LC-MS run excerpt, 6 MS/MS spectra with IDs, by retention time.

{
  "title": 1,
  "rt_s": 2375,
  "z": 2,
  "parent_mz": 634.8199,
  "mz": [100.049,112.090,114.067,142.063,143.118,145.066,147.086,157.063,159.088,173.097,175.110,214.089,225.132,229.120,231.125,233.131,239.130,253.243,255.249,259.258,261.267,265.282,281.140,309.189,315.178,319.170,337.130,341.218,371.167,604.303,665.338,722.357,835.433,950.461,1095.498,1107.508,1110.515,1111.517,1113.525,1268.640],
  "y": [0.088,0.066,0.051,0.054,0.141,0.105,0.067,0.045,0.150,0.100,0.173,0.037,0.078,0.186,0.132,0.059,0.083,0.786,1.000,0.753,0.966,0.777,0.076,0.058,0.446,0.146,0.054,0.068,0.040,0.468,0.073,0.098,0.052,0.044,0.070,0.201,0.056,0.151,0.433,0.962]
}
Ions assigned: 319.170 -> y3 +SGR | 604.303 -> y6 +GLD | 665.338 -> b4 | 722.357 -> b5 +G | 835.433 -> b6 +L | 950.461 -> b7 +D
Rank 1: [TMTpro]-SSADGLDSGR
Posterior probability: 0.90
Close rivals: none
Bond coverage: 4 of 9
Residues the ladder does not order: S1-D4, S8-R10

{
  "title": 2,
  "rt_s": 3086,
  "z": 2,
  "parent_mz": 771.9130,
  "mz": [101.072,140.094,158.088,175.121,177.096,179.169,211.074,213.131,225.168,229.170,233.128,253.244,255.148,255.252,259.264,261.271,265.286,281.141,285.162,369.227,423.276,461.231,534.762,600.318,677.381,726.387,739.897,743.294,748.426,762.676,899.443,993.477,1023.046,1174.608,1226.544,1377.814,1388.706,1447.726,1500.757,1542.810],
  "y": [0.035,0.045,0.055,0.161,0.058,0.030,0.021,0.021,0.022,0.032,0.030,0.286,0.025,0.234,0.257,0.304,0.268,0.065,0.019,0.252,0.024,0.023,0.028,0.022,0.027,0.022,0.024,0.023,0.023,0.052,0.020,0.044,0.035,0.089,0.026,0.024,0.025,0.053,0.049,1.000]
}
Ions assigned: 175.121 -> y1 +R | 369.227 -> y3 +PP | 726.387 -> y6 +ELD | 1174.608 -> b7 | 255.148 -> y2-NH3 | 1542.810 -> prec | 101.072 -> immonium Q
Rank 1: [TMTpro]-QQQQELDPPR
Posterior probability: 0.90
Close rivals: none
Bond coverage: 3 of 9
Residues the ladder does not order: Q1-Q4, E5-D7

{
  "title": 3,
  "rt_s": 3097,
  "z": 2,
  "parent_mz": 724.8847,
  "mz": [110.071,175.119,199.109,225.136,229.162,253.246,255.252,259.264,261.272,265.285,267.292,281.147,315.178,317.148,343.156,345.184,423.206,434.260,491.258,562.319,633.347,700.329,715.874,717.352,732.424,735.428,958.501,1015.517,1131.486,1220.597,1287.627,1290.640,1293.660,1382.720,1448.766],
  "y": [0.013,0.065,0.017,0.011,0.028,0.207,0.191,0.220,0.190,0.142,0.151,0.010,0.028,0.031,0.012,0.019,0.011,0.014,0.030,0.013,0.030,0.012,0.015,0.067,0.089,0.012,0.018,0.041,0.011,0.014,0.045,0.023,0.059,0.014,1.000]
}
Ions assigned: 175.119 -> y1 +R | 491.258 -> y5 | 717.352 -> y7 +PE | 1015.517 -> y11 | 434.260 -> b1 +[TMTpro]-E | 562.319 -> b3 +GA | 633.347 -> b4 +A | 732.424 -> b5 +V | 958.501 -> b7 +PE | 315.178 -> y3-H2O | 700.329 -> y7-NH3 | 715.874 -> prec-H2O++ | 1448.766 -> prec
Rank 1: [TMTpro]-EGAAVPEASASR
Posterior probability: 0.90
Close rivals: none
Bond coverage: 6 of 11
Organism: Cricetulus griseus
Residues the ladder does not order: G2-A3, P6-E7, A8-S11

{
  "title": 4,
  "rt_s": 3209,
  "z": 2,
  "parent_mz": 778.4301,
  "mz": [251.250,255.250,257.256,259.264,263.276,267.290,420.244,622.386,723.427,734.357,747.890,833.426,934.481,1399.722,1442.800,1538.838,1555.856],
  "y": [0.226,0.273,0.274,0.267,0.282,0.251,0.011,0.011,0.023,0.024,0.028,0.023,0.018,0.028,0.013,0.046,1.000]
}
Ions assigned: 622.386 -> y3 +GNK[TMTpro] | 723.427 -> y4 +T | 420.244 -> b1 +[TMTpro]-D | 734.357 -> b4 +GQE | 833.426 -> b5 +V | 934.481 -> b6 +T | 1555.856 -> prec
Rank 1: [TMTpro]-DGQEVTGNK[TMTpro]
Posterior probability: 0.90
Close rivals: none
Bond coverage: 4 of 8
Residues the ladder does not order: G2-E4, G7-K9

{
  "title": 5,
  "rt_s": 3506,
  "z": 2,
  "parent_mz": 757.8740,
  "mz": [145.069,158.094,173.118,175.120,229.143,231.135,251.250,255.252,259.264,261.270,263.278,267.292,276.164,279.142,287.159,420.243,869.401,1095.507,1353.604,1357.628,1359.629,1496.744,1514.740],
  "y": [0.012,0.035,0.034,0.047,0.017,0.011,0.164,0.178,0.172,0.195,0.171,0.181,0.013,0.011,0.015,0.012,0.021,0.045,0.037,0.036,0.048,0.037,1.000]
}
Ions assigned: 175.120 -> y1 +R | 276.164 -> y2 +T | 1095.507 -> y10 | 420.243 -> b1 +[TMTpro]-D | 869.401 -> b6 | 158.094 -> y1-NH3 | 1514.740 -> prec
Rank 1: [TMTpro]-DSGSMSLQETR
Posterior probability: 0.90
Close rivals: none
Bond coverage: 4 of 10
Residues the ladder does not order: S2-S6, L7-E9

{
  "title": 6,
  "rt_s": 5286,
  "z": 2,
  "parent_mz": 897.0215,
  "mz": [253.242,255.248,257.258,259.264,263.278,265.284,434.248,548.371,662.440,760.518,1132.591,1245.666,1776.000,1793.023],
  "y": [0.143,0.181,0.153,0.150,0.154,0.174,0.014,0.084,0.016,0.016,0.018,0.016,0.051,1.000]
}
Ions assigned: 548.371 -> y2 +PK[TMTpro] | 760.518 -> y4 +VI | 1132.591 -> b7 | 1245.666 -> b8 +I | 1793.023 -> prec
Rank 1: [TMTpro]-EVEQNEVIPK[TMTpro]
Posterior probability: 0.90
Close rivals: none
Bond coverage: 3 of 9
Organism: Cricetulus griseus
Residues the ladder does not order: E1-E6, P9-K10

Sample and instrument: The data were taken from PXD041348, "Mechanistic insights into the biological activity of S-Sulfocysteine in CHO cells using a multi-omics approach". organism=Cricetulus griseus. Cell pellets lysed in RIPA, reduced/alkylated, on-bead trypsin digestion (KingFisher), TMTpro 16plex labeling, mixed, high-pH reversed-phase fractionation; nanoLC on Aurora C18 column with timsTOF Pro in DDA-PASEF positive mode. Recorded for this sample: run type: fraction series; strain: CHO-K1 GS; material: cells; extract: tryptic peptides, high pH reversed-phase fraction; fraction: fraction 1. Peptides were generated by digestion with trypsin. Run on timsTOF Pro.